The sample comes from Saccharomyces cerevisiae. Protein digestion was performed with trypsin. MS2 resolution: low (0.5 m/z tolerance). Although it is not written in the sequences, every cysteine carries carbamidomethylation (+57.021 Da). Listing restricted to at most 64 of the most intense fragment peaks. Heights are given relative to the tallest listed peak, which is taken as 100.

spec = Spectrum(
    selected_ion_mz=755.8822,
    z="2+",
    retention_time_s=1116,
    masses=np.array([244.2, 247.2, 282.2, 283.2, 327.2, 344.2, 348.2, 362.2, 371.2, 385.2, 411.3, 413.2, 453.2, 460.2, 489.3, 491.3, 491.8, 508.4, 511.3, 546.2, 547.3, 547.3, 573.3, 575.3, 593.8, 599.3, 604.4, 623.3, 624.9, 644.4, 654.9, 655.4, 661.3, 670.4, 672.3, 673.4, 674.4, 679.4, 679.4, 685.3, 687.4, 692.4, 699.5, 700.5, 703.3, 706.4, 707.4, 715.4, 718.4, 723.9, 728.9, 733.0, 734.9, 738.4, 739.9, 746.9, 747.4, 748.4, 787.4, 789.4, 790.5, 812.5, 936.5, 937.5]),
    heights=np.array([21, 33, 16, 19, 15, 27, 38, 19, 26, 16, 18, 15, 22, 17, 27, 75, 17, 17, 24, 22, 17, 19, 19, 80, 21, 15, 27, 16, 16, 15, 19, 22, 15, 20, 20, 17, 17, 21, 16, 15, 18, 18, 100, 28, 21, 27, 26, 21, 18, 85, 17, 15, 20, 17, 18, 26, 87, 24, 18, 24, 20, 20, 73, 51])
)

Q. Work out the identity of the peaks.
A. y3 +NTK (362.2), y4 +E (491.3), y5 +L (604.4), y6 +N (718.4), y7 +A (789.4), y8 +F (936.5), y12²⁺ (706.4), b2 +VM(ox) (247.2), b3 +T (348.2), b5 +NI (575.3), y3-H2O (344.2), prec-H2O²⁺ (746.9), y8 isotope (937.5)

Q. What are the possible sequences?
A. VM(ox)TNIFANLENTK (99%)